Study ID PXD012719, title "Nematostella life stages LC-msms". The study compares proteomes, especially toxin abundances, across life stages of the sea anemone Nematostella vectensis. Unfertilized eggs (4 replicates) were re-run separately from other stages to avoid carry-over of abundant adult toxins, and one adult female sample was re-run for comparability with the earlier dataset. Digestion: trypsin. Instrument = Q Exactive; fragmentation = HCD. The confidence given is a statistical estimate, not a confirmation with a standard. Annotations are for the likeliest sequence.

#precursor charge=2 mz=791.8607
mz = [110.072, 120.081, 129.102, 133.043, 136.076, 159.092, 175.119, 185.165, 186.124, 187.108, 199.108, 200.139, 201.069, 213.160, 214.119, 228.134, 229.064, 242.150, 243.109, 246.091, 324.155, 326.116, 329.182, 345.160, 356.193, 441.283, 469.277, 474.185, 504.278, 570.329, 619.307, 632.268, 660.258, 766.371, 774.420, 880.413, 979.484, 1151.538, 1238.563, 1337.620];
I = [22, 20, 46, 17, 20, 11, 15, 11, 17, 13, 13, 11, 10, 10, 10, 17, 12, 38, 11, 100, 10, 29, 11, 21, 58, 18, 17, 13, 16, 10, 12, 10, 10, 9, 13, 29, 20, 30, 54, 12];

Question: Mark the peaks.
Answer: 120.081 immonium F, 175.119 y1, 186.124 int. NV-28, 187.108 int. VS, 214.119 int. NV, 229.064 b2-17, 246.091 b2, 345.160 b3, 504.278 y4, 619.307 y5, 766.371 y6, 880.413 y7, 979.484 y8, 1151.538 y10, 1238.563 y11, 1337.620 y12

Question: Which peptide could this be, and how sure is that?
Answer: MNVSGDVNFDELSR [0.99]

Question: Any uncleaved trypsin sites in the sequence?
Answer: Missed cleavages: none.

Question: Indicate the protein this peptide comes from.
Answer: AAA+ ATPase domain-containing protein (NEMVEDRAFT_v1g244951, A7SFP4), residues 362 to 375.

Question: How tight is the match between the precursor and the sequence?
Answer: The calculated m/z is 791.8619, so the error is -1.6 ppm.